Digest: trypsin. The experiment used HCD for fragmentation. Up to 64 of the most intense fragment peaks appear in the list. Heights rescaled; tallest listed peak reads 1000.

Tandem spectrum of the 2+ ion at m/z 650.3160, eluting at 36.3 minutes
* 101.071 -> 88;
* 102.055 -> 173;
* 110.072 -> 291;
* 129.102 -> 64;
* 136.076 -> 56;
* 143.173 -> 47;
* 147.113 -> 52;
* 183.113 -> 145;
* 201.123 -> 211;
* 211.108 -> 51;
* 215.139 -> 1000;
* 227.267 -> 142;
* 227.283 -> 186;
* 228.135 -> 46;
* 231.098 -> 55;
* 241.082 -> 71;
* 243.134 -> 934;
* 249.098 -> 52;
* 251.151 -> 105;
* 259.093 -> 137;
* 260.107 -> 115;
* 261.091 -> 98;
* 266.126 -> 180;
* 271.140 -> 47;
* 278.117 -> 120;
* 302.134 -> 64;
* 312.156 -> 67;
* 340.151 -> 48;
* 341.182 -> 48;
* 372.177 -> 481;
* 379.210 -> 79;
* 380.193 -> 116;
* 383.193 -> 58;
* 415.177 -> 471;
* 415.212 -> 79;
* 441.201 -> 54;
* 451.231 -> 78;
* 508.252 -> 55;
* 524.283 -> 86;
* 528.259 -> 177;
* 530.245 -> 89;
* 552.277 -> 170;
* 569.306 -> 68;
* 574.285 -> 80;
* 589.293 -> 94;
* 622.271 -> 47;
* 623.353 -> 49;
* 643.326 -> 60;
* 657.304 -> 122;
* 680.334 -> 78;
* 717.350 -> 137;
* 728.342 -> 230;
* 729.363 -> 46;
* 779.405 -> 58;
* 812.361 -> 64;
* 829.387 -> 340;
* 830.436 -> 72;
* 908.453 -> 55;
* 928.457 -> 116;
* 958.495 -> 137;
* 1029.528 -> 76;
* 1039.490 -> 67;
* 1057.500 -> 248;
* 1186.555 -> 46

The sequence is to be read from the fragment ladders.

The precursor m/z of 650.3160 at charge 2+ translates to a neutral mass of 1298.617 Da.

From the C-terminus, the y series, with water plus one proton (19.018) as its origin:
y2 278.117: +259.099 = maybe C + R, or M + Q; order not shown
y3 415.177: +137.060 = H
y4 528.259: +113.082 = L/I
y5 657.304: +129.045 = E
y6 728.342: +71.038 = A
y7 829.387: +101.045 = T
y8 928.457: +99.070 = V
y9 1057.500: +129.043 = E
y10 1186.555: +129.055 = E
Delta mass, final y ion to intact peptide (MH+): 113.07 = L/I

Starting from a proton (1.007), the b series reads from the N-terminus:
b2 243.134: +242.127 = maybe E + L/I, or K + N; order not shown
b3 372.177: +129.043 = E
b ion 643.326: +271.149 = an unread stretch

Together the steps give LEEVTAELH[gap 259.099], with each open stretch written as its mass. Any L could be I.

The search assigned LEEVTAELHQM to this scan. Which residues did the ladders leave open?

259.099 Da is QM, whose residues add up to 259.099.
Calculated mass 1298.618 Da; observed 1298.617 Da.

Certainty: confident
Interpreted peaks: 278.117 [y2], 415.177 [y3], 528.259 [y4], 657.304 [y5], 728.342 [y6], 829.387 [y7], 928.457 [y8], 1057.500 [y9], 1186.555 [y10], 243.134 [b2], 372.177 [b3], 643.326 [b6], 260.107 [y2-18], 261.091 [y2-17], 812.361 [y7-17], 1039.490 [y9-18], 215.139 [a2], 183.113 [internal VT-18], 201.123 [internal VT], 231.098 [internal EE-28], 241.082 [internal EE-18], 251.151 [internal LH], 259.093 [internal EE], 266.126 [internal HQ], 302.134 [internal TAE], 379.210 [internal LHQ], 380.193 [internal ELH], 451.231 [internal AELH], 508.252 [internal ELHQ], 101.071 [immonium Q], 102.055 [immonium E], 110.072 [immonium H]